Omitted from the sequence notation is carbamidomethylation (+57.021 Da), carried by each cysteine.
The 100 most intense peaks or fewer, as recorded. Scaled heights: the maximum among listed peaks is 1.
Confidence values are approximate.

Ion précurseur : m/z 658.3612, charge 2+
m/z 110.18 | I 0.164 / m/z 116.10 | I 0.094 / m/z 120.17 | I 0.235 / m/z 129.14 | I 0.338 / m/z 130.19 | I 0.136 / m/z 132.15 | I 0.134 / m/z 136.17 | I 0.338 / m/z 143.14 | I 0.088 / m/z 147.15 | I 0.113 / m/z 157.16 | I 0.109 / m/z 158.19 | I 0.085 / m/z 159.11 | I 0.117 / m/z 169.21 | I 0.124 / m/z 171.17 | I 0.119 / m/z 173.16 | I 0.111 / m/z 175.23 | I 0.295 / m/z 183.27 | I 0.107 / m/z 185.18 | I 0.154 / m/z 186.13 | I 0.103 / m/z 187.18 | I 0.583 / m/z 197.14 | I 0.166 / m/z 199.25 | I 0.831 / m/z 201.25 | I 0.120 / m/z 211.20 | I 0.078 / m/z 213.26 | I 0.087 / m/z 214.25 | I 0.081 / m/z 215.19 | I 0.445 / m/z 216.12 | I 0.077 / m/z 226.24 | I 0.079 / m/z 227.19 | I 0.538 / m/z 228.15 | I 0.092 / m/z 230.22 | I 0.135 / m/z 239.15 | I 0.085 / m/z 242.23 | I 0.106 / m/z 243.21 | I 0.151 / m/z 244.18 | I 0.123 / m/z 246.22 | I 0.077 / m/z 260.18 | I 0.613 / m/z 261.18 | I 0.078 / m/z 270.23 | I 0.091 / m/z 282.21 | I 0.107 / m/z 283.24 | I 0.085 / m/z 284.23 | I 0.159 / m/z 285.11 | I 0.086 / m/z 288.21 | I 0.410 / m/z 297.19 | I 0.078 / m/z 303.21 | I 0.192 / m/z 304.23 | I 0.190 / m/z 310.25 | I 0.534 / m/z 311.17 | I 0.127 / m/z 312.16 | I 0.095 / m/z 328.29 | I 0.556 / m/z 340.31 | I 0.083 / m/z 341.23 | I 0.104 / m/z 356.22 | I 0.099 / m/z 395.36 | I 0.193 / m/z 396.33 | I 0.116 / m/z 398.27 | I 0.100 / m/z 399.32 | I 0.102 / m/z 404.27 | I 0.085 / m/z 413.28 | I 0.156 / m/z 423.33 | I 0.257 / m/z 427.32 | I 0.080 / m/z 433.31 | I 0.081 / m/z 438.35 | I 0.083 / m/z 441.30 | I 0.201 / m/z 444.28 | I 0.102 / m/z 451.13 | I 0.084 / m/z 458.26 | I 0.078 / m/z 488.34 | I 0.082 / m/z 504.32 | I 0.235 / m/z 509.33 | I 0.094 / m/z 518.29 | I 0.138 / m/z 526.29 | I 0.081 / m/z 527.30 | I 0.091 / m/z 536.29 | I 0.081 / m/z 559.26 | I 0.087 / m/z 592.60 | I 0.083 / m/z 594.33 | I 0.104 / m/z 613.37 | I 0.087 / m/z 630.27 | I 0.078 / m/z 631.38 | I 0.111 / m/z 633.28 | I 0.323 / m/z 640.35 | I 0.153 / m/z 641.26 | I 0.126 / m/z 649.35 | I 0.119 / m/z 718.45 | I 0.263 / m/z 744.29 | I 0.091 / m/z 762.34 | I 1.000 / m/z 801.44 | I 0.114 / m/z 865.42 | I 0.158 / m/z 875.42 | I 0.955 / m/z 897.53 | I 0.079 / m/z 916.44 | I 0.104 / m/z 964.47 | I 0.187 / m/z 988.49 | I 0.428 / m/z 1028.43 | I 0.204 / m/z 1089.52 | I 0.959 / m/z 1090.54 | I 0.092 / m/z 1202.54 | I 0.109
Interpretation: ILTLIEEAEER, 0.99
Formula: C57H98N14O21
Monoisotopic mass: 1314.7031 Da
Precursor mass error: +3.6 ppm
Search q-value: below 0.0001
Observed mass: 1314.708 Da
Matched peaks: 157.16 = y1-H2O; 175.23 = y1; 199.25 = a2; 227.19 = b2; 310.25 = b3-H2O; 328.29 = b3; 413.28 = a4; 423.33 = b4-H2O; 433.31 = y3; 438.35 = y7²⁺; 441.30 = b4; 504.32 = y4; 633.28 = y5; 649.35 = prec-H2O²⁺; 744.29 = y6-H2O; 762.34 = y6; 865.42 = b8-H2O; 875.42 = y7; 988.49 = y8; 1089.52 = y9; 1090.54 = y9 isotope; 1202.54 = y10

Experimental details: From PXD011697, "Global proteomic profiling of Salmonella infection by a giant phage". The specimen is from Salmonella phage SPN3US. Sample conditions: material: cells; medium: M9CA medium with glucose. Proteolysis was carried out with trypsin. Spectra from Orbitrap Fusion Lumos. MS2 resolution: low (0.5 m/z tolerance).